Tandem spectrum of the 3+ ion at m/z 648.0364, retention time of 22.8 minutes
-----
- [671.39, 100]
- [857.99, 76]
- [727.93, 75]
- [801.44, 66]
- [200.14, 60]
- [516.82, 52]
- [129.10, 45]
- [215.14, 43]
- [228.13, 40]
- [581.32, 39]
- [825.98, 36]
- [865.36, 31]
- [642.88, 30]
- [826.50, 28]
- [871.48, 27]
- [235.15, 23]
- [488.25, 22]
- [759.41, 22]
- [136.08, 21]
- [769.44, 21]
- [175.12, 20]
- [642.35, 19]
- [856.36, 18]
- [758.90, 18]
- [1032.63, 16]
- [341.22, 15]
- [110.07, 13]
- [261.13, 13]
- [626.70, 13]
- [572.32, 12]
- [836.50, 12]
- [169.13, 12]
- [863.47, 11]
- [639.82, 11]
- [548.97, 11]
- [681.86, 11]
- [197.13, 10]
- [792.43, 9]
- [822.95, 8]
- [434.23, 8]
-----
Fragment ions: 175.12 y1 +R, 642.88 y12²⁺, 671.39 y13²⁺ +G, 727.93 y14²⁺ +I, 801.44 y15²⁺ +M(ox), 857.99 y16²⁺ +L, 572.32 y16³⁺, 228.13 b2 +NI, 341.22 b3 +L, 488.25 b4 +M(ox), 769.44 y15-CH4SO²⁺, 792.43 y15-H2O²⁺, 825.98 y16-CH4SO²⁺, 200.14 a2, 626.70 precursor-CH4SO³⁺, 642.35 precursor-NH3³⁺, 261.13 internal-LM(ox)
Best match: NILM(ox)IGPTGVGKTEIARR, very likely, 90%
Molecular formula: C83H148N26O25S; Matched intensity: 56%; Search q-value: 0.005; Stretches of unproven order: N1-I2, P7-R17

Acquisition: The sample under study is from Desulfofundulus sp. TPOSR. Sample details: strain: TPOSR (DSM 110707); genome: GCF_011393055.1; material: cells; treatment: lactate (20 mM) as electron donor; time: mid-exponential phase. Proteins were cut into peptides with trypsin. Measured on Orbitrap Exploris 480 (HCD).